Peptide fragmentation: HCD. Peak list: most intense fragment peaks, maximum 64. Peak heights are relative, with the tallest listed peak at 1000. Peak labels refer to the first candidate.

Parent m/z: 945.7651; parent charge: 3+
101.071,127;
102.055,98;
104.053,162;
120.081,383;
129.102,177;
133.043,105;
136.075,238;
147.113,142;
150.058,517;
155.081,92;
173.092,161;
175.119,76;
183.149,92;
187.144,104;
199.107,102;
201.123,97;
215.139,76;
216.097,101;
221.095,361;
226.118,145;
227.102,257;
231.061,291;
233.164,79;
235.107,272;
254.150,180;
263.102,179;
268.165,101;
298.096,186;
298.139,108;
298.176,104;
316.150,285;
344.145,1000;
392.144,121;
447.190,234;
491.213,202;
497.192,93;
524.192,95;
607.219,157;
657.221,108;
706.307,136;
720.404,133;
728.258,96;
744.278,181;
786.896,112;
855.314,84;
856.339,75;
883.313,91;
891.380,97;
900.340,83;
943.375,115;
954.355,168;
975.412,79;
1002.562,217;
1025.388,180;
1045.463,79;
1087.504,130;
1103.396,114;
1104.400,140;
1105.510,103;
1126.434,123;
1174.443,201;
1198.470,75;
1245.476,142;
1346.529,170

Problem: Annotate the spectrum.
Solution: 150.058 y1, 221.095 y2, 447.190 y4, 607.219 y5, 744.278 y6, 943.375 y8, 1103.396 y9, 1174.443 y10, 1245.476 y11, 1346.529 y12, 231.061 b2, 344.145 b3, 491.213 b4, 706.307 b6, 891.380 b8, 1105.510 b10, 855.314 y7-NH3, 975.412 b9-NH3, 1087.504 b10-H2O, 316.150 a3, 155.081 int. AT-H2O, 173.092 int. AT, 187.144 int. TI-CO, 199.107 int. PE-CO, 215.139 int. TI, 216.097 int. NT, 227.102 int. PE, 298.096 int. HC(cam), 298.139 int. PEA, 497.192 int. C(cam)AQH, 524.192 int. HC(cam)PE, 101.071 Q immonium, 102.055 E immonium, 104.053 M immonium, 120.081 F immonium, 133.043 C(cam) immonium, 1104.400 y9 13C

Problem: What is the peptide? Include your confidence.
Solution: DDLFNTNATIVATLTAAC(cam)AQHC(cam)PEAM (0.99)

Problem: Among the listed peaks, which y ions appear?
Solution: y1, y2, y4, y5, y6, y8, y9, y10, y11 and y12.

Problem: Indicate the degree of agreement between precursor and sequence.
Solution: A theoretical m/z of 945.7631 puts the error at +2.2 ppm.

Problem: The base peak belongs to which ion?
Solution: Assignment for m/z 344.145: b3, i.e. the first 3 residues (DDL), charge 1+.